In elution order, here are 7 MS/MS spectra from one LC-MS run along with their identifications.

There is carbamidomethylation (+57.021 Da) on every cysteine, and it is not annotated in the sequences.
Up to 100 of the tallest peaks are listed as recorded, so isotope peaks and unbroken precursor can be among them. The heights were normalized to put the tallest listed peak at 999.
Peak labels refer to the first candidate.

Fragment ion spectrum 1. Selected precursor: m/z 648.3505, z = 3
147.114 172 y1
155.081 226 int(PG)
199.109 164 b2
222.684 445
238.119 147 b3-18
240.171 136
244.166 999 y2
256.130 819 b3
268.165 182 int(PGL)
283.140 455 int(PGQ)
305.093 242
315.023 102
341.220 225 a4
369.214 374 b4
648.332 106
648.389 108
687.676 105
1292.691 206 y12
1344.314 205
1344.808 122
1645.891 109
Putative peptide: TPGLPGQPQTQGHLSTVPK
Confidence in the match: fairly confident
Modifications: none | Mass error: +1.3 ppm | Order not shown by the fragments: T1-P2, P5-Q7, P8-V17

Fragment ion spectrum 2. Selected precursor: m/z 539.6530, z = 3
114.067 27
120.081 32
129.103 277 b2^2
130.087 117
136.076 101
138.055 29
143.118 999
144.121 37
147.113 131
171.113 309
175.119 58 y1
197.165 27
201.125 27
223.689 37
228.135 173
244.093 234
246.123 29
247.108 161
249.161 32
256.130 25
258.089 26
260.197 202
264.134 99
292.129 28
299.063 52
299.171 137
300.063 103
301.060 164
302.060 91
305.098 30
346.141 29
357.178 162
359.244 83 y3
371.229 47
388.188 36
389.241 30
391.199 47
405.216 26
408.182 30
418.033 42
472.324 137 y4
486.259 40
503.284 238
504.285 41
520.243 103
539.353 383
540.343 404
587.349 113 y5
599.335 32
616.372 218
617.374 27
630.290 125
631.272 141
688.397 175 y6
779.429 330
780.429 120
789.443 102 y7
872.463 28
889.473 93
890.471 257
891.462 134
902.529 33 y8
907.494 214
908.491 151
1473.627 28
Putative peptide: KKLPTM(ox)LTTDLALR
Confidence in the match: fairly confident
Modifications: oxidation on M6 | Mass error: +2.5 ppm | Order not shown by the fragments: L3-M6, A12-L13
Likely interfering peptide: AVQYLNEIK, charge 2, m/z 539.30; its peaks: y1 147.113, b2 171.113, y2 260.197, b3 299.171, y3 389.241, y4 503.284, y6 779.429

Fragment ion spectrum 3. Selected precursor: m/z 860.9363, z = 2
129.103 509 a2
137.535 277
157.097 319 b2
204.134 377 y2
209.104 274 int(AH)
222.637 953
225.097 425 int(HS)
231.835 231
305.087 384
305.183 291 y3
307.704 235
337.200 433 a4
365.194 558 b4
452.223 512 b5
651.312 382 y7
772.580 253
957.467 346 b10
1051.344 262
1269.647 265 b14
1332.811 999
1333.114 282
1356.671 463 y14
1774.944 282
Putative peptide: GVAHSTAGYLLGAAM(ox)TGK
Confidence in the match: fairly confident
Modifications: oxidation on M15 | Mass error: -2.0 ppm | Order not shown by the fragments: G1-V2, A3-H4, T6-L10, G12-A14, G17-K18

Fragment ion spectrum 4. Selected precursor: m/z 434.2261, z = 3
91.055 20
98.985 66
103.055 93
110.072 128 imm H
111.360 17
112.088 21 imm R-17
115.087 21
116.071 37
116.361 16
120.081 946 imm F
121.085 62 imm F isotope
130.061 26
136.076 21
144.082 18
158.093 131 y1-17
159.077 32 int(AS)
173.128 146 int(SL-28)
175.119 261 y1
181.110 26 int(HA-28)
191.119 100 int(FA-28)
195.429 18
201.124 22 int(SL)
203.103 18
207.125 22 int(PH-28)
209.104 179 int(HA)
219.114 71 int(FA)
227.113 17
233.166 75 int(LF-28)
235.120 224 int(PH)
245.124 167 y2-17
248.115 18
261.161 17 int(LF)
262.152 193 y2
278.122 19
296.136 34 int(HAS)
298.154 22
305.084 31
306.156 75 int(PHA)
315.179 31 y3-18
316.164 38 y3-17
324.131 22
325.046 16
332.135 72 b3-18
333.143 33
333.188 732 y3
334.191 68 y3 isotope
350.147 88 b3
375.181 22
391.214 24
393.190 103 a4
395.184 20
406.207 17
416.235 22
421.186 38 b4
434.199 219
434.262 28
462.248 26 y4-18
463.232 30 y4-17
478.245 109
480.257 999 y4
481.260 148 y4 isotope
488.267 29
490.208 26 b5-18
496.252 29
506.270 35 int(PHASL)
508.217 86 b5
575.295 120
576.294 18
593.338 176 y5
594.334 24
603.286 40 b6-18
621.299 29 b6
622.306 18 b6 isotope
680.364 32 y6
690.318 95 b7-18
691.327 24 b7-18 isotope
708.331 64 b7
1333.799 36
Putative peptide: DPHASLSLFASR
Confidence in the match: confident
Modifications: none | Mass error: -0.5 ppm | Order not shown by the fragments: D1-H3

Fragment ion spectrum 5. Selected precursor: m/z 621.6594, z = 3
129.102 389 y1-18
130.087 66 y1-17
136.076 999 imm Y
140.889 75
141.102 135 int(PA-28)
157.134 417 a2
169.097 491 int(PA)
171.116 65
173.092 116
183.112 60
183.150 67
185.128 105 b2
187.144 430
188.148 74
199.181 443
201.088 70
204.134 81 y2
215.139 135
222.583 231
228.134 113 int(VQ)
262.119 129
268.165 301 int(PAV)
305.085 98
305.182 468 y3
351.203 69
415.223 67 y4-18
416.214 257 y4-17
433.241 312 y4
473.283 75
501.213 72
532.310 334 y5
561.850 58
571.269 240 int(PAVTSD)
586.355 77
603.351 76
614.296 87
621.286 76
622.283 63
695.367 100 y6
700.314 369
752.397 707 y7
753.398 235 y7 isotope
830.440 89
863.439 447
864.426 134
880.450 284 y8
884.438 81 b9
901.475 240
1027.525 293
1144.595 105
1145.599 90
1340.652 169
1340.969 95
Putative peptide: ALPAVTSDEVQGYVQTGK
Confidence in the match: confident
Modifications: none | Mass error: +7.6 ppm | Order not shown by the fragments: A1-L2, P3-E9, G17-K18

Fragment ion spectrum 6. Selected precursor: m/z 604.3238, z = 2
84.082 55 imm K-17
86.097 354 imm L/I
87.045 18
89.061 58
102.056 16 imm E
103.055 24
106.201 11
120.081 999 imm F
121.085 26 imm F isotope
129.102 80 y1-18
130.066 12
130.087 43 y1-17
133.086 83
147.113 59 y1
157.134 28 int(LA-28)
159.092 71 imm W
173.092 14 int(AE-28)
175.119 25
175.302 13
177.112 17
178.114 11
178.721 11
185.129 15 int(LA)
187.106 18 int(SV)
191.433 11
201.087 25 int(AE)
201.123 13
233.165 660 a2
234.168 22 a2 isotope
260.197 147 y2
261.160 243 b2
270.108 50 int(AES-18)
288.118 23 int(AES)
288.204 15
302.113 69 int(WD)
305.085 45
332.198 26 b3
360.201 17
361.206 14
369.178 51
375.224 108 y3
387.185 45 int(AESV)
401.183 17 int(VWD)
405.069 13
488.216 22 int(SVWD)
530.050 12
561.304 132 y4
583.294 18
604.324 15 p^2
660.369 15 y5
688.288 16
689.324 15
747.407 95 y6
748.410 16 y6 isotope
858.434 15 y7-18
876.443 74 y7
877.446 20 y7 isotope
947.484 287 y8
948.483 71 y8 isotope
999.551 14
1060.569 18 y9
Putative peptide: FLAESVWDLK
Confidence in the match: confident
Modifications: none | Mass error: +3.8 ppm | Order not shown by the fragments: none

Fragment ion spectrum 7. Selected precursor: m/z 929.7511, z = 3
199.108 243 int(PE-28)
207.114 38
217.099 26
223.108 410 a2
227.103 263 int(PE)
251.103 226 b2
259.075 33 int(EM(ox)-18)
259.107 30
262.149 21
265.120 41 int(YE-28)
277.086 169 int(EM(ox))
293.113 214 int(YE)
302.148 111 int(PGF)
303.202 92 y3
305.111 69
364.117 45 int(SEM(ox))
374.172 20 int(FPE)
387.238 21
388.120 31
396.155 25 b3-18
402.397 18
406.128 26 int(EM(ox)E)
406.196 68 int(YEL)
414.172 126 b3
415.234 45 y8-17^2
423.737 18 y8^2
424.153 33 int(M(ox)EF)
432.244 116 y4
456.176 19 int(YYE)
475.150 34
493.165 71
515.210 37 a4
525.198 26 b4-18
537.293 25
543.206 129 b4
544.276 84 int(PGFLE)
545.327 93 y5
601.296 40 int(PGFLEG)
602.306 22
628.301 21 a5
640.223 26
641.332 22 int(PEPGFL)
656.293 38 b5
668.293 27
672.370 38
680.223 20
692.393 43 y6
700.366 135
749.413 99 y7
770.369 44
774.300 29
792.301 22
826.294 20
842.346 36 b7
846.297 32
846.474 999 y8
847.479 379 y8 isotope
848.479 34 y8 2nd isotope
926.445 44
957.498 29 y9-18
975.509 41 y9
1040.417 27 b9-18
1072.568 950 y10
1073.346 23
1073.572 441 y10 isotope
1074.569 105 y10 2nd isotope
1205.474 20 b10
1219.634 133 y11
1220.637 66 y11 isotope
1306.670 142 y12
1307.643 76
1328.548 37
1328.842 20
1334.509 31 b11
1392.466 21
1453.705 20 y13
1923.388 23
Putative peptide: SYYELGESEM(ox)EFSFPEPGFLEGVK
Confidence in the match: confident
Modifications: oxidation on M10 | Mass error: +0.2 ppm | Order not shown by the fragments: S1-Y2, G6-E7, S8-M10, G22-K24

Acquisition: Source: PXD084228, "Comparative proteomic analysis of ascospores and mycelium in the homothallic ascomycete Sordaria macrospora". Organism(s): Sordaria macrospora. Digestion was done with trypsin. Peptides were fragmented with HCD and the spectra were recorded on Q Exactive HF.